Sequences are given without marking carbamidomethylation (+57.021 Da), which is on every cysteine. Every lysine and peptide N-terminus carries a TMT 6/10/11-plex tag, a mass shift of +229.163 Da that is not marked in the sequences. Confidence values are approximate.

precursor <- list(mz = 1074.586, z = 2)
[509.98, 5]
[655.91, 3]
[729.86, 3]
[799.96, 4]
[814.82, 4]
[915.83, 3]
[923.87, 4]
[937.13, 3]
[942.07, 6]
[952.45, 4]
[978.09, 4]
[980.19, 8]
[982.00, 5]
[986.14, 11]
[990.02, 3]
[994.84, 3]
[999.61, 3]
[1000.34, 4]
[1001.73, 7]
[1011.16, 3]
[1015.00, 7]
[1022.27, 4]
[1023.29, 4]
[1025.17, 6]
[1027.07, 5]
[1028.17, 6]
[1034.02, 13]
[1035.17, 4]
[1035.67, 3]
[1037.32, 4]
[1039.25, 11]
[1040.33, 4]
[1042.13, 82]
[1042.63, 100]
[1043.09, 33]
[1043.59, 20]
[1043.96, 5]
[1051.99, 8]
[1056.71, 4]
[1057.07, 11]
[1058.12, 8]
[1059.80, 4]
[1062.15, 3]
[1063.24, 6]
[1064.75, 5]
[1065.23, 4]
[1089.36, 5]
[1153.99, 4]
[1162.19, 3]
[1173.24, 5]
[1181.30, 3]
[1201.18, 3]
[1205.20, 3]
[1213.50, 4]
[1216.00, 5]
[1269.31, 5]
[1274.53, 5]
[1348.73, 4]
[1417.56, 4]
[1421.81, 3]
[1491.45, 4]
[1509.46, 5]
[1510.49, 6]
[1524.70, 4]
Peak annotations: none made
Peptide call: EELMM[+15.9949]VLASLEQLQIR
Match confidence: 50%
Other possibilities: EELM[+15.9949]MVLASLEQLQIR (40%)
Same sequence; the site is what is uncertain.

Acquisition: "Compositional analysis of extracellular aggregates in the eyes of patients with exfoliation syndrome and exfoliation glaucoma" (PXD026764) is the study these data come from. Sample organism: Homo sapiens. Capsules decellularized, lysed in SDS, S-trap trypsin digestion, TMT 11-plex labeling, pH 9 reversed-phase step elution by ACN percentage, then low-pH C18 nanoLC on Orbitrap Fusion with MS3 reporter detection. Conditions of this sample: material: lens capsule; fraction: 35% acetonitrile elution step. The proteins were cleaved with trypsin. Acquisition: CID on Orbitrap Fusion. Fragment tolerance: 0.5 m/z.